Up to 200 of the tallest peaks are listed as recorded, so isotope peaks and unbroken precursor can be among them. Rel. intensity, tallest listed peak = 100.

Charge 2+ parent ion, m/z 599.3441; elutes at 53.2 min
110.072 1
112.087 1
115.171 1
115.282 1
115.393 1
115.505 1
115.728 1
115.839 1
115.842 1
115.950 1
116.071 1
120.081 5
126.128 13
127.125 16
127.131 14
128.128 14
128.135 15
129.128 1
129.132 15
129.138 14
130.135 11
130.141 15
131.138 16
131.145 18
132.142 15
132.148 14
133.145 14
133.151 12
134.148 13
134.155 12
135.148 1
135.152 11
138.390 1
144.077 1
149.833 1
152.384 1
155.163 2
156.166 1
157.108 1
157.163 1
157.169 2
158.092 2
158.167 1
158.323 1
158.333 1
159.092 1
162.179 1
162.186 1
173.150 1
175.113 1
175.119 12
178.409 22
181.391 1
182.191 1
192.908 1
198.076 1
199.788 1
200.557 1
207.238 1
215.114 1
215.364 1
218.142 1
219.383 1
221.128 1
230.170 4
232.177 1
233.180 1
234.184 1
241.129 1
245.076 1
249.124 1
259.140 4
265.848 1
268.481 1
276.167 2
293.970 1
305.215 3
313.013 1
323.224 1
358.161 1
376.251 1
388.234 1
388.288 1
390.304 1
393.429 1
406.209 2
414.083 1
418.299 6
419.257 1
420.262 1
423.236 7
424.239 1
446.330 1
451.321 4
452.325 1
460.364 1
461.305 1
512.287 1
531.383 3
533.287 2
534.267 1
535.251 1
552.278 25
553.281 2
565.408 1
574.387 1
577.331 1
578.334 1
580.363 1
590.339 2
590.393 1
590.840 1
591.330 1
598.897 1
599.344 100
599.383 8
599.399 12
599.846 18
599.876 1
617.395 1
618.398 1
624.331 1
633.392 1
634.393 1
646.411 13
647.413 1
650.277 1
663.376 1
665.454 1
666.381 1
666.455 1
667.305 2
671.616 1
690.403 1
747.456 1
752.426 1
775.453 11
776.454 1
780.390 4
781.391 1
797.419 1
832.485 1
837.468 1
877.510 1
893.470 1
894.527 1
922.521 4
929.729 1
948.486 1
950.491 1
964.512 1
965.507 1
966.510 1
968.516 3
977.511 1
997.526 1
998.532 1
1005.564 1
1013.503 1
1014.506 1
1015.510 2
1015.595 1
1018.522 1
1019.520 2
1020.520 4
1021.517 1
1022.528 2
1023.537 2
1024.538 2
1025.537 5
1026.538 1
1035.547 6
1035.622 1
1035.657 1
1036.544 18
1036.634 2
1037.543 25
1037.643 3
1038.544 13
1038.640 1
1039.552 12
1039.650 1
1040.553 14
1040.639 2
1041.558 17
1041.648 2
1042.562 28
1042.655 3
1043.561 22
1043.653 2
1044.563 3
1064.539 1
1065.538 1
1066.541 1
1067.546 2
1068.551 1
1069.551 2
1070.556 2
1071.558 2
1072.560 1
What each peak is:
ion	m/z
y1	175.12
y2	276.17
y3	423.24
y4	552.28
y5	667.31
y6	780.39
b1	418.30
b2	531.38
b3	646.41
b4	775.45
b5	922.52
y1-H2O	157.11
y1-NH3	158.09
y2-NH3	259.14
y3-NH3	406.21
y4-H2O	534.27
y4-NH3	535.25
y5-NH3	650.28
b6-H2O	1005.56
a1	390.30
a4	747.46
a5	894.53
prec-H2O^2	590.34
prec^2	599.34
internal-LDE	358.16
immonium R-NH3	112.09
immonium F	120.08
intact tag	305.22
tag reporter	126.13
tag reporter	127.13
tag reporter	127.13
tag reporter	128.13
tag reporter	128.14
tag reporter	129.13
tag reporter	129.13
tag reporter	129.14
tag reporter	130.14
tag reporter	130.14
tag reporter	131.14
tag reporter	131.15
tag reporter	132.14
tag reporter	132.15
tag reporter	133.15
tag reporter	133.15
tag reporter	134.15
tag reporter	134.16
tag reporter	135.15
tag reporter	135.15
y3 M+1	424.24
y4 M+1	553.28
prec-H2O^2 M+1	590.84
prec^2 M+1	599.85
b3 M+1	647.41
b4 M+1	776.45
y6 M+1	781.39
Ranked matches:
- (tmtpro)-LLDEFTR | 99%
Molecular formula: C48[13C]7H89N11[15N]2O16; Calculated mass: 1196.6726 Da; Explained intensity: 60%; Cleavages seen: 6 of 6; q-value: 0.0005; Source protein: Unconventional myosin-IXb (MYO9B, Q13459); Measured neutral mass: 1196.674 Da; Specificity: one end was not made by the enzyme; Order not fixed by the main ion series: none

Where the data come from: The sample is from Homo sapiens. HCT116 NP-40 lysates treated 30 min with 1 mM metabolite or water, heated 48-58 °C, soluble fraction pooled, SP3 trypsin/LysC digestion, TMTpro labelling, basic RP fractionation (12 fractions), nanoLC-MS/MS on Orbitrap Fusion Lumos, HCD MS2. Sample details: strain: HCT116; material: cell lysate; extract: soluble fraction after 48-58 °C heat gradient; multiplexed treatments: water control, O-acetyl-ADP-ribose, ADP-ribose, nicotinamide, NAD, AMP (1 mM each). The digestion used trypsin. Tandem mass spectra were obtained on Orbitrap Fusion Lumos by means of HCD fragmentation.